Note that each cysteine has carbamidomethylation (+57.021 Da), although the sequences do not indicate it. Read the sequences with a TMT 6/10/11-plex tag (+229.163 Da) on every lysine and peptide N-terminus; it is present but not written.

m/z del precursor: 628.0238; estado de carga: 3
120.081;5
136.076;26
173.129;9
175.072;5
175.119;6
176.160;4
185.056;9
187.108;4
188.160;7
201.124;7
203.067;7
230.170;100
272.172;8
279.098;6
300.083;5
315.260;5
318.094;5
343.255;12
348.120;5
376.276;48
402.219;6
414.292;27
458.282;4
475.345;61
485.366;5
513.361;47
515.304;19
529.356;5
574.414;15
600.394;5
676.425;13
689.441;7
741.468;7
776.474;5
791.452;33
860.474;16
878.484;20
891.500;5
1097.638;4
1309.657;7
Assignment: LAVYDSLDSDVVK
Match confidence: firm, 99%
Other candidates: none
PTMs: only the fixed ones | Precursor mass error: -0.3 ppm | Share of listed intensity explained: 84% | Cleavages seen: 12 of 12 | From protein: ATP synthase subunit gamma, mitochondrial (ATPsyngamma, O01666) | Residues: 214-226 | Organism: Drosophila melanogaster | Precursor neutral mass: 1881.050 Da | Order not fixed by the main ion series: none
Peak identities: Imm-Y = 136.08, internal SL-CO = 173.13, internal DS-CO = 175.07, internal DS-H2O = 185.06, internal SL = 201.12, internal DS = 203.07, whole tag = 230.17, internal YD = 279.10, internal DSD-H2O = 300.08, a1 = 315.26, internal DSD = 318.09, b1 = 343.26, y1 = 376.28, b2 = 414.29, y2 = 475.35, a3 = 485.37, b3 = 513.36, y3 = 574.41, b4 = 676.43, y4 = 689.44, y5 = 776.47, b5 = 791.45, b6-H2O = 860.47, b6 = 878.48, y6 = 891.50

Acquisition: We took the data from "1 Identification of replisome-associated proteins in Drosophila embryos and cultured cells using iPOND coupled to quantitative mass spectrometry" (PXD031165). This one is from Drosophila melanogaster. The sample: extract: iPOND streptavidin pull-down of EdU-labelled nascent chromatin; multiplexed conditions: EdU pulse and thymidine chase replicates. Protein cleavage by trypsin. Fragmentation | HCD.